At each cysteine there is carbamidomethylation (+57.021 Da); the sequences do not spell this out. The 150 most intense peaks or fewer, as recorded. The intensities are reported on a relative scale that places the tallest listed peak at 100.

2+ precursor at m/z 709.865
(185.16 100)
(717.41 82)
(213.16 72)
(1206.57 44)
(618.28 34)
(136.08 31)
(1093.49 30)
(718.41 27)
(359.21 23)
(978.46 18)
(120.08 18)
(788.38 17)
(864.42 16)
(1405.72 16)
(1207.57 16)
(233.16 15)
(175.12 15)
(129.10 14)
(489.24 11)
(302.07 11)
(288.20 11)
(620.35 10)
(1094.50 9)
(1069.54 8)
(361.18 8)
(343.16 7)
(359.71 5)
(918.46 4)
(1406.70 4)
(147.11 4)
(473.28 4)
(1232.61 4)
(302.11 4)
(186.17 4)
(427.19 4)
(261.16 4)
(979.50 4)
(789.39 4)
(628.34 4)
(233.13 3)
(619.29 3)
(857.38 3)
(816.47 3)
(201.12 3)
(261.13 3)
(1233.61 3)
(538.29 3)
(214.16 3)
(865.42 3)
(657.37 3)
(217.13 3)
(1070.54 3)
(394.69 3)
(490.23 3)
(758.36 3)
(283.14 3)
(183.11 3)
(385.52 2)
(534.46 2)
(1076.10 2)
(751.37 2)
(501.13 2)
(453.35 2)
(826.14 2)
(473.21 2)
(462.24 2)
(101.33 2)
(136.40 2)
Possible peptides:
1. LVLDNFVEQADR, high, 99%
Elemental formula: C62H99N17O21
Calculated mass: 1417.7201 Da
Share of listed intensity explained: 52%
Bonds covered: 8 of 11
From protein: Flavodoxin-like fold domain-containing protein (BSQ49_08515, A0A3Q8CYY0)
Residues: 195-206
Marked peaks: 120.08 = immonium F, 175.12 = y1, 185.16 = a2, 186.17 = a2 M+1, 213.16 = b2, 214.16 = b2 M+1, 343.16 = int(LDN), 361.18 = y3, 489.24 = y4, 490.23 = int(LDNF), 538.29 = b5-NH3, 618.28 = y5, 619.29 = y5 M+1, 864.42 = y7, 865.42 = y7 M+1, 978.46 = y8, 1093.49 = y9, 1094.50 = y9 M+1, 1206.57 = y10, 1207.57 = y10 M+1

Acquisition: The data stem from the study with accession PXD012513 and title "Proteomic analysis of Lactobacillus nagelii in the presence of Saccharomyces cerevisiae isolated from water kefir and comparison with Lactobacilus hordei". Recorded for this sample: organism: Liquorilactobacillus hordei; strain: TMW 1.1822; material: whole culture cells; treatment: none (single culture); time: 10 hour; medium: water kefir medium. For digestion, trypsin was used. Recorded with HCD fragmentation (instrument: Q Exactive HF).